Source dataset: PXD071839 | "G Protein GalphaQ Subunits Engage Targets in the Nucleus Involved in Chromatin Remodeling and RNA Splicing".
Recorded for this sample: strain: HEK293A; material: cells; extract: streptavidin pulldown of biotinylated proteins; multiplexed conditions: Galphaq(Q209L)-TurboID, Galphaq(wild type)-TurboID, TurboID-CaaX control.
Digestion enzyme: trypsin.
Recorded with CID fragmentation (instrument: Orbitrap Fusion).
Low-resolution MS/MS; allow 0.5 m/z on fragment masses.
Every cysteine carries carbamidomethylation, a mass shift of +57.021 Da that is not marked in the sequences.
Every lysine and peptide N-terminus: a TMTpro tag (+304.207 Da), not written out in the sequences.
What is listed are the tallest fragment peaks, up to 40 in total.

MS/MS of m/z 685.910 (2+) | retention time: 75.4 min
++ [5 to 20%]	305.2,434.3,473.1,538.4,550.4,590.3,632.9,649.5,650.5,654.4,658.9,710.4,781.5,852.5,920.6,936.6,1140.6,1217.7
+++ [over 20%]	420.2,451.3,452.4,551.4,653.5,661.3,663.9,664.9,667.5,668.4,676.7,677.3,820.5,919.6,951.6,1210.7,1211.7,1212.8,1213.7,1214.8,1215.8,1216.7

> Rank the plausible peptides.
DVAATASK - confident

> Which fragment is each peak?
[(451.3, "y1"), (538.4, "y2"), (710.4, "y4"), (781.5, "y5"), (852.5, "y6"), (951.6, "y7"), (420.2, "b1"), (590.3, "b3"), (661.3, "b4"), (434.3, "y1-NH3"), (676.7, "precursor-H2O++")]

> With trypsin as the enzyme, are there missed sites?
Zero.

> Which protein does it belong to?
Transport and Golgi organization protein 1 homolog (MIA3, Q5JRA6), residues 662 to 669.

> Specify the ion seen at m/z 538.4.
At m/z 538.4: y2, corresponding to the last 2 residues (SK), charge 1+.